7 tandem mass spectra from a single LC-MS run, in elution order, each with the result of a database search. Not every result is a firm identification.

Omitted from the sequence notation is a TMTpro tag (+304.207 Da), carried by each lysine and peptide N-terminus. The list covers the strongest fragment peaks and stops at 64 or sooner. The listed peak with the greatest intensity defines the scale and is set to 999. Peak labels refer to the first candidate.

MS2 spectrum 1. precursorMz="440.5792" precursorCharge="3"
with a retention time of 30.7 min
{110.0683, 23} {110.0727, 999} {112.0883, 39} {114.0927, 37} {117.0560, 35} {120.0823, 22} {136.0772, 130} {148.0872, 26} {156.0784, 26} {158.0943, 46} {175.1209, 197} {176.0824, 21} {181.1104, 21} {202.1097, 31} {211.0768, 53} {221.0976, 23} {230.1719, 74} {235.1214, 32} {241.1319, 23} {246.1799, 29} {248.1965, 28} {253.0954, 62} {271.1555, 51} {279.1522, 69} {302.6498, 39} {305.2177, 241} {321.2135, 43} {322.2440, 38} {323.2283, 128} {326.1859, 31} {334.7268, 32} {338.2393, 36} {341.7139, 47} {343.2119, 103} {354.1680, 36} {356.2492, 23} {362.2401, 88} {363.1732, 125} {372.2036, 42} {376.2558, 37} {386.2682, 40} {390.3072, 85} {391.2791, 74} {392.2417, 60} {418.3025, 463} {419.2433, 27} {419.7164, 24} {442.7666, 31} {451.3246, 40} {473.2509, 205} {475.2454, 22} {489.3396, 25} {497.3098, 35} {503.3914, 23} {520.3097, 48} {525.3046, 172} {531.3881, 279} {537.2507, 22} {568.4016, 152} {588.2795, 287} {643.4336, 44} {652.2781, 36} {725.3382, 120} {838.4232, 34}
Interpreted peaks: {"110.0727": "immonium H", "112.0883": "immonium R-NH3", "158.0943": "y1-NH3", "175.1209": "y1", "253.0954": "internal HD", "305.2177": "whole tag", "334.7268": "b3 2+", "372.2036": "y3-CH4SO", "390.3072": "a1", "392.2417": "b4 2+", "418.3025": "b1", "419.2433": "parent-CH4SO 3+", "442.7666": "b5 2+", "473.2509": "y4-CH4SO", "503.3914": "a2", "531.3881": "b2", "537.2507": "y4", "588.2795": "y5-CH4SO", "652.2781": "y5", "725.3382": "y6-CH4SO", "838.4232": "y7-CH4SO"}
Interpretation: LIHDTNM[Oxidation]R (almost certain)
Organism: Mus musculus
Neutral mass: 1318.716 Da

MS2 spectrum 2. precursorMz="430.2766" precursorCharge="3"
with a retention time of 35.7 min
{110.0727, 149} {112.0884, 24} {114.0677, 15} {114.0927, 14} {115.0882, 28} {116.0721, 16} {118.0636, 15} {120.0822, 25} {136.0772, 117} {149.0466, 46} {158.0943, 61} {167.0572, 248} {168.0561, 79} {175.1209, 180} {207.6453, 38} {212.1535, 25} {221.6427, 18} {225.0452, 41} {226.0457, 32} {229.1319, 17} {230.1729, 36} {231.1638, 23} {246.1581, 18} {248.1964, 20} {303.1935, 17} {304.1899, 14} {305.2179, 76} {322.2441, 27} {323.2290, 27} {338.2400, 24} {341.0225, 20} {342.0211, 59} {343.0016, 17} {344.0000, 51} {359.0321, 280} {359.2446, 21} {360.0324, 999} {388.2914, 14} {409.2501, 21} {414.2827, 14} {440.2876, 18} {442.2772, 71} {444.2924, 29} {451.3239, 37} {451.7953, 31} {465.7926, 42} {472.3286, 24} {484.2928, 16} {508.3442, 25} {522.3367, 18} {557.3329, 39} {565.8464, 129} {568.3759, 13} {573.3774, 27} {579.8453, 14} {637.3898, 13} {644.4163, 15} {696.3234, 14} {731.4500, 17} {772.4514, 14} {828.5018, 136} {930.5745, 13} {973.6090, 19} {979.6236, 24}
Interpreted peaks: {"112.0884": "immonium R-NH3", "158.0943": "y1-NH3", "175.1209": "y1", "229.1319": "y2-NH3", "231.1638": "b1 2+", "246.1581": "y2", "305.2179": "whole tag", "359.2446": "y3", "409.2501": "b5 2+", "465.7926": "b6 2+", "472.3286": "y4", "522.3367": "b7 2+", "573.3774": "y5", "644.4163": "y6", "731.4500": "y7", "828.5018": "y8", "930.5745": "b6"}
Interpretation: RPSATLIAR (almost certain)
Organism: Mus musculus
Neutral mass: 1287.808 Da

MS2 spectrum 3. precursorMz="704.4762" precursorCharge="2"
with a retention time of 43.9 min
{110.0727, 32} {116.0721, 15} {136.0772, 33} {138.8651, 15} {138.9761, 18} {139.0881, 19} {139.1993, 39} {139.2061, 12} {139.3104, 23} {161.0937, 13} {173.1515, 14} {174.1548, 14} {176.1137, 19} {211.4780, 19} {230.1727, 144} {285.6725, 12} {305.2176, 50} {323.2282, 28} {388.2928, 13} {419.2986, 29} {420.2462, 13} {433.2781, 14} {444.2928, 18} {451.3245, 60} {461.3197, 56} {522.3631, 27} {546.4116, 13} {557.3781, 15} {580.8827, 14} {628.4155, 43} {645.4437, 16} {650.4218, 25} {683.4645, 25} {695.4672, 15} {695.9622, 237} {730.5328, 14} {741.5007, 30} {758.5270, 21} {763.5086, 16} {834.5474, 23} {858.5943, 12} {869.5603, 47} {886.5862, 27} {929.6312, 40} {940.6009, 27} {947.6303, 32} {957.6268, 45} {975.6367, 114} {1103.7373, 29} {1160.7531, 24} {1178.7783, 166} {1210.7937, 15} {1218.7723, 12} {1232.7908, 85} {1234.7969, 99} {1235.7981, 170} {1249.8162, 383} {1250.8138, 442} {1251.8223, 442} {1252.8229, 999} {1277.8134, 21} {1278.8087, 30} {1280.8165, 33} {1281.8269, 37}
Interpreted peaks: {"305.2176": "whole tag", "451.3245": "y1", "461.3197": "b1", "546.4116": "a2", "557.3781": "b2-NH3", "628.4155": "b3-NH3", "645.4437": "b3", "650.4218": "y3", "695.4672": "parent-H2O 2+", "695.9622": "parent-NH3 2+", "730.5328": "a4", "741.5007": "b4-NH3", "758.5270": "b4", "763.5086": "y4", "834.5474": "y5", "929.6312": "a6", "940.6009": "b6-NH3", "947.6303": "y6", "957.6268": "b6"}
Interpretation: RLALAQK (more likely than not); else RLAALQK (less likely)
The order of two neighbouring residues is in doubt.
Neutral mass: 1406.938 Da

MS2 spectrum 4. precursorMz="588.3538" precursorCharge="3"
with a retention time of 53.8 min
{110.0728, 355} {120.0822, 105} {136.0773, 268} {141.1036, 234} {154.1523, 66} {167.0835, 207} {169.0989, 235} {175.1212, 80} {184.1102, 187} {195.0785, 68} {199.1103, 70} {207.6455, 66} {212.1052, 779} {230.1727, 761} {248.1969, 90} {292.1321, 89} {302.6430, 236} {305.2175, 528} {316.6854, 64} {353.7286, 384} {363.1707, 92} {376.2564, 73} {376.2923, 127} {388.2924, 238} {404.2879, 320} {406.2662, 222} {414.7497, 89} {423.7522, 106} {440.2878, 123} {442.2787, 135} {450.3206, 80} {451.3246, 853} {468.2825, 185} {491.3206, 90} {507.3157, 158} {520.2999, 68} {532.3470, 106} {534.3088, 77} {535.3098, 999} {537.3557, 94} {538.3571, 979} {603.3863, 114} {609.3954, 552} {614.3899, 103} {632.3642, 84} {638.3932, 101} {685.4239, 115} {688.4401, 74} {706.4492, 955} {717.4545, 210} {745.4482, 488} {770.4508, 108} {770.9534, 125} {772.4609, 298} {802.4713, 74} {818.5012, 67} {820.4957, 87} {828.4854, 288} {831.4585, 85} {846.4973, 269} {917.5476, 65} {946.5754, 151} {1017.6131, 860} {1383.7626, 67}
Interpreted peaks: {"141.1036": "internal PA-CO", "169.0989": "internal PA", "184.1102": "internal PN-CO", "199.1103": "internal TP", "212.1052": "internal PN", "305.2175": "whole tag", "353.7286": "y4 2+", "406.2662": "b1", "451.3246": "y1", "507.3157": "a2", "535.3098": "b2", "538.3571": "y2", "609.3954": "y3", "632.3642": "b3", "688.4401": "y4-H2O", "706.4492": "y4", "717.4545": "a4", "745.4482": "b4", "818.5012": "a5", "820.4957": "y5", "828.4854": "b5-H2O", "846.4973": "b5", "917.5476": "y6"}
Interpretation: TEPLTPNPASK (almost certain)
Organism: Mus musculus
Neutral mass: 1762.040 Da

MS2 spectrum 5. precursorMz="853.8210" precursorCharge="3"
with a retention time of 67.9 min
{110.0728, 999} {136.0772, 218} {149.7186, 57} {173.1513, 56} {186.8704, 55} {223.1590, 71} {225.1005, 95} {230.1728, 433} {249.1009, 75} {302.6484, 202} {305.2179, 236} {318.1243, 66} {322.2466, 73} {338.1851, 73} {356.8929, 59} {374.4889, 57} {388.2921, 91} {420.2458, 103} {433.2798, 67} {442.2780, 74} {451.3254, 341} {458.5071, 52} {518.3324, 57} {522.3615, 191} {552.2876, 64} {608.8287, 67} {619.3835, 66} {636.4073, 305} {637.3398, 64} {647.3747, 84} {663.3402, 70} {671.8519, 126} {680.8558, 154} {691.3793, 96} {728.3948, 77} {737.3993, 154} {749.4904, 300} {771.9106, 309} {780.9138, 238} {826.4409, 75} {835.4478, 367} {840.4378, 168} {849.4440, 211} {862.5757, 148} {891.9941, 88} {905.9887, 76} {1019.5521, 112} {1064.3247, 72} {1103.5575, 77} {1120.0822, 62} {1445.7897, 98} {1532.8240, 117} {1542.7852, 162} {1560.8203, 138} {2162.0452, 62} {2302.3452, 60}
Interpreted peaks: {"110.0728": "immonium H", "225.1005": "internal SH", "305.2179": "whole tag", "338.1851": "internal LSH", "420.2458": "b1", "451.3254": "y1", "522.3615": "y2", "552.2876": "b6 2+", "608.8287": "b7 2+", "619.3835": "y3-NH3", "636.4073": "y3", "637.3398": "b8 2+", "671.8519": "b9-H2O 2+", "680.8558": "b9 2+", "691.3793": "b3", "728.3948": "b10-H2O 2+", "737.3993": "b10 2+", "749.4904": "y4", "771.9106": "b11-H2O 2+", "780.9138": "b11 2+", "840.4378": "b12-H2O 2+", "849.4440": "b12 2+", "862.5757": "y5", "905.9887": "b13 2+", "1019.5521": "b15 2+", "1103.5575": "b6", "1532.8240": "a11", "1560.8203": "b11"}
Interpretation: DRDHFQLGSLSHLLNAK (almost certain)
Organism: Mus musculus
Neutral mass: 2558.441 Da

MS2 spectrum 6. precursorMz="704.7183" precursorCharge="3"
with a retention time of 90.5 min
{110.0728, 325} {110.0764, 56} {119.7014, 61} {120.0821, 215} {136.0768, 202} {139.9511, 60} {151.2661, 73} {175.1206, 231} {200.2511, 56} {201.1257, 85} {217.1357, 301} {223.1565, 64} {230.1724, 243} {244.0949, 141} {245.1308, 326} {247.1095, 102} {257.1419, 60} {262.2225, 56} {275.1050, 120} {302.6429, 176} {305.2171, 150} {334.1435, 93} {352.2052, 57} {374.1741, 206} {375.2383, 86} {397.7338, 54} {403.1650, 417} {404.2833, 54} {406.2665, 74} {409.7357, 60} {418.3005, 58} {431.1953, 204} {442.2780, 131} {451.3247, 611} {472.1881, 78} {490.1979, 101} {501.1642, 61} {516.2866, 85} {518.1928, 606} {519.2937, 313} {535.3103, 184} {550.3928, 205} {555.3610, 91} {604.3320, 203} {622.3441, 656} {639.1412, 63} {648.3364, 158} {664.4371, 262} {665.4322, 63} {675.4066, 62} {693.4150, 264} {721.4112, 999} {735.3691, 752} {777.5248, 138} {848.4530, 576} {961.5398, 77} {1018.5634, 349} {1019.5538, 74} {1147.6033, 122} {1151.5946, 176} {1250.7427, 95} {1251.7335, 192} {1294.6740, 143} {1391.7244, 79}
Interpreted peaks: {"120.0821": "immonium F", "175.1206": "y1", "201.1257": "internal LS", "217.1357": "internal PF-CO", "245.1308": "internal PF", "305.2171": "whole tag", "334.1435": "internal FEG", "374.1741": "internal PFE", "375.2383": "y3", "406.2665": "b1", "431.1953": "internal PFEG", "519.2937": "y5", "535.3103": "b2", "604.3320": "b3-H2O", "622.3441": "b3", "648.3364": "y6", "693.4150": "a4", "721.4112": "b4", "735.3691": "y7", "848.4530": "y8", "961.5398": "y9", "1018.5634": "y10", "1147.6033": "y11", "1151.5946": "b8", "1294.6740": "y12", "1391.7244": "y13"}
Interpretation: TESVPFEGLLSEGSSIR (almost certain)
Organism: Mus musculus
Neutral mass: 2111.133 Da

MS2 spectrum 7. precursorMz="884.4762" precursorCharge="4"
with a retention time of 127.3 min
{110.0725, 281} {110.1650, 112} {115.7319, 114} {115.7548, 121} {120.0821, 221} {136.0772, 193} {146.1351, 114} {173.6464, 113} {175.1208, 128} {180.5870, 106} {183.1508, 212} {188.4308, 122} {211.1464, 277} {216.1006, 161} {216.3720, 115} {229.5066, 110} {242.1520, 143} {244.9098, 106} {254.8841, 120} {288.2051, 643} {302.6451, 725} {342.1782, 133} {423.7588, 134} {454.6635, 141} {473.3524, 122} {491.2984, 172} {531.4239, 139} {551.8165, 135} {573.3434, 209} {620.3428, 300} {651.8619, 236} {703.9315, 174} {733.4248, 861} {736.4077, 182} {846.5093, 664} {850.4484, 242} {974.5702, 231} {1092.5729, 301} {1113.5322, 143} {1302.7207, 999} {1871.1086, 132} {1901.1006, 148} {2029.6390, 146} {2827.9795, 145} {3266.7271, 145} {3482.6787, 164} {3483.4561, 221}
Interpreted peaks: {"136.0772": "immonium Y", "175.1208": "y1", "183.1508": "internal PL-CO", "211.1464": "internal PL", "216.1006": "internal NT", "242.1520": "internal LQ", "288.2051": "y2", "342.1782": "internal QVN", "491.2984": "b1", "573.3434": "y5", "620.3428": "b2", "651.8619": "y11 2+", "733.4248": "b3", "736.4077": "y6", "846.5093": "b4", "850.4484": "y7", "974.5702": "b5", "1092.5729": "y9", "1302.7207": "y11"}
Interpretation: WELLQQVNTSTGTNNLEPLLENYIGDLR (highly likely)
Neutral mass: 3533.876 Da

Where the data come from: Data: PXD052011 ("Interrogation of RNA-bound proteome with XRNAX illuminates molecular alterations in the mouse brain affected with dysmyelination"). Source species: Mus musculus. The sample: material: whole brain. For digestion, trypsin was used. The instrument was Q Exactive HF-X, and the fragmentation method was HCD.